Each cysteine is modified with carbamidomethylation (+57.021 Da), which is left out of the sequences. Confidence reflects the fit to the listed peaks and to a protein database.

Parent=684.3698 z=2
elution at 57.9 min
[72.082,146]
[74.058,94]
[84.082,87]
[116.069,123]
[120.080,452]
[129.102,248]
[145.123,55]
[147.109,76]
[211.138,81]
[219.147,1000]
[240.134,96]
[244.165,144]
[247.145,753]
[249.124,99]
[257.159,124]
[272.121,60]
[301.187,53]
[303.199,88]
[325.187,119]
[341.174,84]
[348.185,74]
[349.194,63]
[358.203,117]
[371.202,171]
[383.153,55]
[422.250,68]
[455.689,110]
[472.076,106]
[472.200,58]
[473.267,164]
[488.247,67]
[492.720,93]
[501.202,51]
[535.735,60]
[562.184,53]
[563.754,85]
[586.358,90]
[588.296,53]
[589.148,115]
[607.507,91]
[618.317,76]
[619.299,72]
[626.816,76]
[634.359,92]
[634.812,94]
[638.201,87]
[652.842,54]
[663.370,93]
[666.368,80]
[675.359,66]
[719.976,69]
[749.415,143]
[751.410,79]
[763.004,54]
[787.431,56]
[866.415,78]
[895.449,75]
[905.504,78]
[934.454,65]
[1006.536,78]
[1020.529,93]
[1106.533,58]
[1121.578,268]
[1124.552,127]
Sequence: VFTDGVYITQKP, probability 0.99
Calculated monoisotopic mass: 1366.7133 Da
Mass error: +8.6 ppm
Share of listed intensity explained: 56%
Cleavages seen: 8 of 11
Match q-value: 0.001
Taxon: Haloferax mediterranei
Assignments: imm. V at 72.082, imm. K-NH3 at 84.082, y1 at 116.069, imm. F at 120.080, a2 at 219.147, y2 at 244.165, b2 at 247.145, internal QK at 257.159, internal DGV at 272.121, b3 at 348.185, y4 at 473.267, y5 at 586.358, b11-NH3(2+) at 618.317, b6 at 619.299, b11(2+) at 626.816, p-H2O(2+) at 675.359, y6 at 749.415, b8 at 895.449, y8 at 905.504, y9 at 1020.529, b10-H2O at 1106.533, y10 at 1121.578, b10 at 1124.552

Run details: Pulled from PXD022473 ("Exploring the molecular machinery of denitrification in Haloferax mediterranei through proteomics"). The origin of the sample is Haloferax mediterranei ATCC 33500. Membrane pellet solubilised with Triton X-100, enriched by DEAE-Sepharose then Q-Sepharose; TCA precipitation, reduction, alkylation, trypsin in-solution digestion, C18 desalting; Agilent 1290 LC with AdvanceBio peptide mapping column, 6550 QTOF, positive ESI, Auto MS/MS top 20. Cleavage enzyme: trypsin. The data were collected using CID fragmentation.